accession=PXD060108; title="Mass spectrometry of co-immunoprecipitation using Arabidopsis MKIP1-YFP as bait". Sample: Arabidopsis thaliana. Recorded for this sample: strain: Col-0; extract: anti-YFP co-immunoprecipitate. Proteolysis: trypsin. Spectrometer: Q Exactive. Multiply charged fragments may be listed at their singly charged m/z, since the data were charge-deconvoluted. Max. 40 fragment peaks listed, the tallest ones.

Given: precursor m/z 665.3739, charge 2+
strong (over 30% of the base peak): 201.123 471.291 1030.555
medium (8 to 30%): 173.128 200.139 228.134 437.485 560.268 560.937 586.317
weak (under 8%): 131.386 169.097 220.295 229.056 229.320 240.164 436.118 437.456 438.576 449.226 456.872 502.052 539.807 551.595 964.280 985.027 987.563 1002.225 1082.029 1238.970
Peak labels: {"169.097": "int. PA", "173.128": "a(2)", "200.139": "int. NL-28", "201.123": "b(2)", "228.134": "int. NL", "471.291": "y(4)", "560.268": "int. PAYLD", "586.317": "y(5)", "1030.555": "y(9)"}
Interpretation: SIVPAYLDPNLK
Certainty: 0.90
Could also be: none in contention
Elemental formula: C62H100N14O18
Backbone bonds with an ion: 4 of 11
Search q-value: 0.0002
Precursor neutral mass: 1328.733 Da
Order taken from the database: S1-I2, P4-L7, P9-K12